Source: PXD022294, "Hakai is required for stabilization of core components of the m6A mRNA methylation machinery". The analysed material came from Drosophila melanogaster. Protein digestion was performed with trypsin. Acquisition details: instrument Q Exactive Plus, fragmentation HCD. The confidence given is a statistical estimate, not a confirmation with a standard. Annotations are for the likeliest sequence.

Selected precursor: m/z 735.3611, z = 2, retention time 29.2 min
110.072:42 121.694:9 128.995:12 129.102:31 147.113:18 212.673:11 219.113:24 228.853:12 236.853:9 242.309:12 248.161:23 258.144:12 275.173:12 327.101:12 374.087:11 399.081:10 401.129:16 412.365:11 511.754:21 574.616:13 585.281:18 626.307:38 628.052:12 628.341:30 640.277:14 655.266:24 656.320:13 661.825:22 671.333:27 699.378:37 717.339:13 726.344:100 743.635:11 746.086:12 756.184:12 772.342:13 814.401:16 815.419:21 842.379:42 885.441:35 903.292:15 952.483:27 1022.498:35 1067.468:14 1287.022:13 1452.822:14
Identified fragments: y1 = 147.113, y2 = 275.173, y5 = 628.341, y6 = 699.378, y7 = 814.401, y8 = 885.441, y9 = 1022.498, y9(2+) = 511.754, y11(2+) = 626.307, y12(2+) = 661.825, b2 = 219.113, b5 = 585.281, b6 = 656.320, b8 = 842.379, y1-18 = 129.102, y2-17 = 258.144, imm(H) = 110.072
Possible sequences:
1. FATQHADAPQQQK (very strong, 99%)
Mods: none
Chemical formula: C63H96N20O21
Calculated mass: 1468.7059 Da
Error: +1.2 ppm
Cleavages seen: 9 of 12
Protein match: Huntingtin homolog (htt, Q9U999)
Protein positions: 2529-2541
Taxon: Drosophila melanogaster
Neutral mass: 1468.708 Da
Order taken from the database: T3-Q4, P9-Q11